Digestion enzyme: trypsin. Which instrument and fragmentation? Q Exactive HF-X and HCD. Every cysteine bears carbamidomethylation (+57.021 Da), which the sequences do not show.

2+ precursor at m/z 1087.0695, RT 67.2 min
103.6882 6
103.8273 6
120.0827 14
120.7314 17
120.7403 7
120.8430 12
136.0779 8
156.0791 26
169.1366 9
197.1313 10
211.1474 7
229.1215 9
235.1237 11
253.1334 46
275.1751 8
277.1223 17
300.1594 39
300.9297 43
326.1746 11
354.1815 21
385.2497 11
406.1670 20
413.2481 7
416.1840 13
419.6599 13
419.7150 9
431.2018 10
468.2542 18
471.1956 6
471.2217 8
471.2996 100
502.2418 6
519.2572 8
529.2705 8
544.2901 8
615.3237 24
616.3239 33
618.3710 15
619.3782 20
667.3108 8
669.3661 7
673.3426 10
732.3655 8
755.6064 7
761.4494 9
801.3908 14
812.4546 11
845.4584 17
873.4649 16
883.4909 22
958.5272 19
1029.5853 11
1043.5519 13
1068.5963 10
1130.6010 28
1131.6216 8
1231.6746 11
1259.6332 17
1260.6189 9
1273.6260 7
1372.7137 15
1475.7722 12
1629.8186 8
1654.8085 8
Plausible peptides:
1. LDAIMEQLESGLGFTTLTPH [confident, 99%]
Mods: none; Chemical formula: C96H153N23O32S; Calculated mass: 2172.0773 Da; Share of listed intensity explained: 31%; Protein match: DNA-directed RNA polymerase subunit beta (rpoB, A0A1D2JV75); Position in protein: 315-334; Stretches of unproven order: L1-D2, E6-Q7, S10-L12, G13-F14, T15-L17
Assignments: 253.1334 (y2), 300.1594 (b3), 1130.6010 (y11), 156.0791 (y1), 354.1815 (y3), 1259.6332 (y12), 873.4649 (y8), 120.0827 (immonium F), 801.3908 (b7), 235.1237 (y2-H2O), 385.2497 (a4), 431.2018 (internal DAIM), 229.1215 (b2), 1629.8186 (y15), 544.2901 (b5), 413.2481 (b4), 669.3661 (y6), 502.2418 (internal IMEQ)